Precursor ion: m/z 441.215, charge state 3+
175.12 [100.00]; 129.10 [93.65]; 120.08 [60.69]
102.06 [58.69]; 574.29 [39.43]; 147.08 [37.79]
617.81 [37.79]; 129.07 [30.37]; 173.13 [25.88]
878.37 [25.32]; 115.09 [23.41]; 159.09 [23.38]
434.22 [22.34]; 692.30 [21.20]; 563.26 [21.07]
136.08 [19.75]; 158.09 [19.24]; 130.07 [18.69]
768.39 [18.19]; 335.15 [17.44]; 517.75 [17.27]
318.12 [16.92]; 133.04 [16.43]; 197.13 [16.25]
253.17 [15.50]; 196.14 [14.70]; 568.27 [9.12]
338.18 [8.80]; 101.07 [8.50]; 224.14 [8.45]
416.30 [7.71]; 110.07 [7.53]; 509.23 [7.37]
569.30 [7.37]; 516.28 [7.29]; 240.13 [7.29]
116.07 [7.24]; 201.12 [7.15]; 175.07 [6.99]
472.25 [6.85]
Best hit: SSLRWEEVC[+57.0215]R
Match probability: 99%
PTMs: carbamidomethylation on C9
Formula: C55H88N18O18S
Theoretical neutral mass: 1320.6245 Da
Intensity explained: 57%
Bond coverage: 9 of 9
Peak identities: 175.12: y1 +R; 335.15: y2 +C[+57.0215]; 434.22: y3 +V; 563.26: y4 +E; 692.30: y5 +E; 878.37: y6 +W; 517.75: y7²⁺ +R; 574.29: y8²⁺ +L; 617.81: y9²⁺ +S; 175.07: b2 +SS; 158.09: y1-NH3; 318.12: y2-NH3; 509.23: y7-NH3²⁺; 147.08: a2; 173.13: int. SL-CO; 201.12: int. SL; 102.06: E immonium; 133.04: C(cam) immonium; 159.09: W immonium

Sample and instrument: Organism: Homo sapiens. Sample conditions: material: peripheral blood mononuclear cells; treatment: inflammatory stimulation; extract: cytoplasmic protein fraction; method: Q Exactive, shotgun LC-MS/MS. Cleaved with trypsin. The data were collected using HCD fragmentation.